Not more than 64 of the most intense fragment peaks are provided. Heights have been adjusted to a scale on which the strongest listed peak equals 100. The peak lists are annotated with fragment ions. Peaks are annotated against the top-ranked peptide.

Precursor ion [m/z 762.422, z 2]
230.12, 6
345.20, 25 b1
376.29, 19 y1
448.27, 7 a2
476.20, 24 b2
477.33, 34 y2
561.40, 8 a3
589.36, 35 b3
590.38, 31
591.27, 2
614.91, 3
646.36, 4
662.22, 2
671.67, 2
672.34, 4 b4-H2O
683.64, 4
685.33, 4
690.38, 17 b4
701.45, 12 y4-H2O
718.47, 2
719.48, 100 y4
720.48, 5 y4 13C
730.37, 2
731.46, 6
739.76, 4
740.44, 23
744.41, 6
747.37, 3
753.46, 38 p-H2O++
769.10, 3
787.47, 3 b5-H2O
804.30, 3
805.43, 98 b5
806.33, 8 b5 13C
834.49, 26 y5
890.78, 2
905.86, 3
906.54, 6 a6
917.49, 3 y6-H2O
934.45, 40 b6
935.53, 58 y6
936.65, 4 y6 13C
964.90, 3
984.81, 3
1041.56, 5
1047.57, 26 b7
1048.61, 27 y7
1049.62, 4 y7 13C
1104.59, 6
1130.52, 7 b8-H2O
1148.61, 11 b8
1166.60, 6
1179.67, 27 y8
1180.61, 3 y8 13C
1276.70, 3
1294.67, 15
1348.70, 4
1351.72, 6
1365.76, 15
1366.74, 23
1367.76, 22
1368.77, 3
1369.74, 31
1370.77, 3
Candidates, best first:
  [+229.1629]-DMLTDEITK[+229.1629] 99%
PTMs: a TMT 6/10/11-plex tag on the N-terminus and a TMT 6/10/11-plex tag on K9
Calculated monoisotopic mass: 1522.8318 Da
Species: Homo sapiens
Order taken from the database: none

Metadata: The biological source of the sample is Homo sapiens. Recorded for this sample: fraction: 17. The peptides come from proteins digested with trypsin. Instrument used: Orbitrap Fusion Lumos. Fragmentation used: CID. Fragments were measured at unit resolution, so match them within 0.5 m/z.